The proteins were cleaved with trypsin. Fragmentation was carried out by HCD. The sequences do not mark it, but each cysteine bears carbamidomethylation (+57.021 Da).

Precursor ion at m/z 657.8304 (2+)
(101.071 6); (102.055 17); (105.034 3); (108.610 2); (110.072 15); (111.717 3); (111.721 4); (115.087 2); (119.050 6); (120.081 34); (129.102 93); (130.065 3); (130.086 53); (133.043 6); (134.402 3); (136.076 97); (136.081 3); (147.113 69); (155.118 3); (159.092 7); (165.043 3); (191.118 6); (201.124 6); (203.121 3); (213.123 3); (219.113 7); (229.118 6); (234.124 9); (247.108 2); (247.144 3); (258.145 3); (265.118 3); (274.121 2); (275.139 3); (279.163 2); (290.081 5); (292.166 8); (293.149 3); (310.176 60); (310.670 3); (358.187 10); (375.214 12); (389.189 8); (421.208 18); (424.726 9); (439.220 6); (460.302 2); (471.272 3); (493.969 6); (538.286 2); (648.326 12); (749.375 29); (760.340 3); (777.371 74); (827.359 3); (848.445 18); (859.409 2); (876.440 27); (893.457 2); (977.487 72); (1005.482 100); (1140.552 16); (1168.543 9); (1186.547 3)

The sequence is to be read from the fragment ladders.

The neutral mass is 1313.646 Da for the 2+ precursor at m/z 657.8304.

y ions, from the C-terminus, starting at water plus a proton (19.018):
y1 147.113: +128.095 = K
y2 310.176: +163.063 = Y
y3 439.220: +129.044 = E
y4 538.286: +99.066 = V
y6 827.359: +289.073 = possibly C(+57.02) + E
Subtracting the last y ion from MH+: 487.29 = a gap, left open

b ladder (N-terminus first), start = proton (1.007):
b2 219.113: +218.106 = possibly A + F
b3 375.214: +156.101 = R
b5 648.326: +273.112 = possibly C(+57.02) + L/I, or S + W
b6 777.371: +129.045 = E
b7 876.440: +99.069 = V
b8 1005.482: +129.042 = E
b9 1168.543: +163.061 = Y
Delta (MH+ - H2O - last b): 128.10 = K

From b 375.214, y 827.359 and the neutral mass: 113.09 = L/I
From b 648.326, y 827.359 and the neutral mass: 160.02 = C(+57.02)

These singly charged ions give only part of the sequence: <gap 218.106>RLCEVEYK. L = Leu or Ile.

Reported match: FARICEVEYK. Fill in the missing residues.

Gap 218.106 -> FA (218.106)
Total: 1313.644 Da calculated, 1313.646 Da from the precursor.

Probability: 99%
Assignments: b8 1005.482, Y immonium 136.076, y1-18 129.102, b6 777.371, a8 977.487, y1 147.113, y2 310.176, y1-17 130.086, F immonium 120.081, a6 749.375, b7 876.440, a7 848.445, y3-18 421.208, E immonium 102.055, a9 1140.552, b3 375.214, b5 648.326, b3-17 358.187, b9 1168.543, b6^2 389.189, y2-18 292.166, b2 219.113, a2 191.118, C(cam) immonium 133.043, y3 439.220, internal EV-28 201.124, internal EV 229.118, internal CE 290.081, y6 827.359, b6-17 760.340, b4-17 471.272, y2-17 293.149, internal IC 274.121, y4 538.286, b7-17 859.409